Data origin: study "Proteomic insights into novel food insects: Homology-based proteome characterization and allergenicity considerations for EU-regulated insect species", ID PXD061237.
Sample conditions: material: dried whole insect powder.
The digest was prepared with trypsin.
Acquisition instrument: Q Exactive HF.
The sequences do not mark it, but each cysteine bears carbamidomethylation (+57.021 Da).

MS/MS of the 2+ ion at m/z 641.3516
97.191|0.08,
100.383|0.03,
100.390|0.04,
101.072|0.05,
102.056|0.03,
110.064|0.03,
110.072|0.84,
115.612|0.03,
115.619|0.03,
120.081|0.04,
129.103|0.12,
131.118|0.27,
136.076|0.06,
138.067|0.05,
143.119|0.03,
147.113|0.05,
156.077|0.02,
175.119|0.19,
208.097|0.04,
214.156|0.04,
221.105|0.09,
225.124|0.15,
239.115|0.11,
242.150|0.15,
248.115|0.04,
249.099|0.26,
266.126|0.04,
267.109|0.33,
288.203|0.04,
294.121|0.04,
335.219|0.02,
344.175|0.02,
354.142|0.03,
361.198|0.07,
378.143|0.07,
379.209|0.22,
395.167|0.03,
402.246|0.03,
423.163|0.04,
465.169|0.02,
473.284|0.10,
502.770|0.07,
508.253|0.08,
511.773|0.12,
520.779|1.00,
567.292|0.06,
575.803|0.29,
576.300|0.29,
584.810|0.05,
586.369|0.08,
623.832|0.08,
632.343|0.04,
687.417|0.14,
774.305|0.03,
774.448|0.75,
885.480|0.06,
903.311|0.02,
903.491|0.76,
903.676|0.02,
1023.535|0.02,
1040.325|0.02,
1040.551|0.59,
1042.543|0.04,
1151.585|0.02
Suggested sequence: IQHESTLANLR
Estimated probability: 99%
Chemical formula: C54H92N18O18 | Intensity explained: 81% | Backbone bonds with an ion: 10 of 10 | Observed mass: 1280.689 Da | Termini: one end was not made by the enzyme | Order not fixed by the main ion series: none
Fragment matches:
175.12 → y1+ +R
288.20 → y2+ +L
402.25 → y3+ +N
473.28 → y4+ +A
586.37 → y5+ +L
687.42 → y6+ +T
774.45 → y7+ +S
903.49 → y8+ +E
1040.55 → y9+ +H
520.78 → y9++
584.81 → y10++ +Q
242.15 → b2+ +IQ
379.21 → b3+ +H
508.25 → b4+ +E
885.48 → y8-H2O+
511.77 → y9-H2O++
1151.59 → y10-NH3+
575.80 → y10-H2O++
576.30 → y10-NH3++
225.12 → b2-NH3+
361.20 → b3-H2O+
214.16 → a2+
632.34 → precursor-H2O++
239.12 → internal HE-CO
249.10 → internal HE-H2O
266.13 → internal QH
267.11 → internal HE
354.14 → internal HES
395.17 → internal QHE
101.07 → Q immonium
102.06 → E immonium
110.07 → H immonium